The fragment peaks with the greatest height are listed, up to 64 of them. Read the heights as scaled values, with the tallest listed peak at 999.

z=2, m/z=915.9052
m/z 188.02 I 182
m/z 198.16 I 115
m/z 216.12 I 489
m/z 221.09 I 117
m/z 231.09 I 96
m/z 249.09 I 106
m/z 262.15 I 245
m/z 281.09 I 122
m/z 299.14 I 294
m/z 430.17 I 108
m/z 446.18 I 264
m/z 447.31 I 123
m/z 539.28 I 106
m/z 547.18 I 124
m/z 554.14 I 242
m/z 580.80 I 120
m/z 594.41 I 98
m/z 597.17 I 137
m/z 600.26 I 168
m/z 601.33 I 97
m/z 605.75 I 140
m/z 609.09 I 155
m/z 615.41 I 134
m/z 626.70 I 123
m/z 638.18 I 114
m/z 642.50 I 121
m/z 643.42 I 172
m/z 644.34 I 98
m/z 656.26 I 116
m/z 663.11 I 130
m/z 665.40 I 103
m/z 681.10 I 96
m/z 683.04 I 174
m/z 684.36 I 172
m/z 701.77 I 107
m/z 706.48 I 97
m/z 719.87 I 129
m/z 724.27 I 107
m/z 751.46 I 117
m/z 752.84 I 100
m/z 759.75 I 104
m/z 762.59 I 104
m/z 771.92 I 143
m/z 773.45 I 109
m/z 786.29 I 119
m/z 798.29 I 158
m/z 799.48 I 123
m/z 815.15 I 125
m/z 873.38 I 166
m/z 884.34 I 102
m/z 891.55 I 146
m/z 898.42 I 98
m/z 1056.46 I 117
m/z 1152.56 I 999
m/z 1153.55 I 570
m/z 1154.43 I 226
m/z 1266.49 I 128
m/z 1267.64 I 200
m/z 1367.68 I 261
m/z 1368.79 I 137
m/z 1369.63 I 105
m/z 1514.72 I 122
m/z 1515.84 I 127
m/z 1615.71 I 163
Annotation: 262.15 (y2); 554.14 (y4); 798.29 (y6); 1152.56 (y10); 1266.49 (y11); 1367.68 (y12); 684.36 (y12^2); 1514.72 (y13); 1615.71 (y14); 216.12 (b2); 198.16 (b2-H2O); 299.14 (b3-H2O); 446.18 (b4-H2O); 547.18 (b5-H2O); 188.02 (a2); 1153.55 (y10 iso1); 1368.79 (y12 iso1); 1515.84 (y13 iso1)
Proposed peptide: NTTFTNPSGIDEYEKD 0.99
Modifications: none
Elemental formula: C78H115N19O32
Bond coverage: 8 of 15
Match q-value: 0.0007
Source protein: serine-type D-Ala-D-Ala carboxypeptidase (Ccel_1370, B8I1C6)
Protein positions: 149-164
Species: Ruminiclostridium cellulolyticum
Peptide ends: one end was not made by the enzyme
Order taken from the database: N1-T2, P7-I10, D11-E12, Y13-E14, K15-D16

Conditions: Conditions of this sample: organism: Ruminiclostridium cellulolyticum + Desulfovibrio vulgaris + Methanospirillum hungatei + Methanosaeta concilii; strain: H10 + Hildenborough + JF-1 + GP6; material: cells (quad-culture cell pellet); medium: modified VM medium with 10 g/L cellulose. Cleaved with trypsin. Which instrument and fragmentation? LTQ Orbitrap Elite and HCD. Fragment tolerance: 0.5 m/z.